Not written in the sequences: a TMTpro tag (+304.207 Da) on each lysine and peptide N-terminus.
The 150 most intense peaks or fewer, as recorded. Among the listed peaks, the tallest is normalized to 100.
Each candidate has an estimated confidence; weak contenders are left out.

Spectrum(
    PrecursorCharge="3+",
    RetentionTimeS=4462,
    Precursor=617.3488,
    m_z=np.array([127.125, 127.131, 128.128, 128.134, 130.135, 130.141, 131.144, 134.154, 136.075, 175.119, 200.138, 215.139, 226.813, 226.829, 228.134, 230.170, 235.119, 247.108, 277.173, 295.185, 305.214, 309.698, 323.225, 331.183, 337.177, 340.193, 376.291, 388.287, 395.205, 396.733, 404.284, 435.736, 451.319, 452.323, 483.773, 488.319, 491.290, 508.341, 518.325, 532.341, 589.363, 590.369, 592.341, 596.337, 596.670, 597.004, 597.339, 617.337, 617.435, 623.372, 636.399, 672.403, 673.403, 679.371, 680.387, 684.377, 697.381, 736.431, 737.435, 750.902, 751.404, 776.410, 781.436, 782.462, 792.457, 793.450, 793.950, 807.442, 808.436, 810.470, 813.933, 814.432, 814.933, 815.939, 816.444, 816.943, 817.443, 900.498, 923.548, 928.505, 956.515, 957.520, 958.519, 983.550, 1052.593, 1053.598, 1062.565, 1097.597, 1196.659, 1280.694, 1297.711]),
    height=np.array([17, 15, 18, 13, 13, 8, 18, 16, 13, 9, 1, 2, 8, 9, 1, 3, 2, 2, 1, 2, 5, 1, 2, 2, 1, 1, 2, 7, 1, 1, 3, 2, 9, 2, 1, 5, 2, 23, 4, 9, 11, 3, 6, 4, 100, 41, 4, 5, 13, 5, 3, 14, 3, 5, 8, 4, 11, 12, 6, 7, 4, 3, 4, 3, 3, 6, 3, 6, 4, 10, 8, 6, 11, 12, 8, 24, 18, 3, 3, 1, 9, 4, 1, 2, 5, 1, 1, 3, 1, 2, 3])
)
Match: VNAFYGLTGDGK
Probability: 65%
Next best: VNAFYGITGDGK (30%)
The I/L forms fit the peaks equally well.
Measured neutral mass: 1849.025 Da
Ion assignments, assuming the first: 451.319 y1 | 508.341 y2 | 623.372 y3 | 680.387 y4 | 781.436 y5 | 404.284 b1 | 518.325 b2 | 589.363 b3 | 736.431 b4 | 956.515 b6 | 376.291 a1 | 136.075 imm(Y) | 305.214 tag ion | 127.125 reporter ion | 127.131 reporter ion | 128.128 reporter ion | 128.134 reporter ion | 130.135 reporter ion | 130.141 reporter ion | 131.144 reporter ion | 134.154 reporter ion | 452.323 y1 isotope | 590.369 b3 isotope | 737.435 b4 isotope | 957.520 b6 isotope | 958.519 b6 2nd isotope
Likely co-fragmented peptide: FGTSLIEYQGK [z=3] - 636.399 y3 | 697.381 b4 | 810.470 b5 | 923.548 b6 | 928.505 y5 | 1052.593 b7

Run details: Proteolytic enzyme: trypsin. The experiment used Orbitrap Fusion Lumos as its mass spectrometer.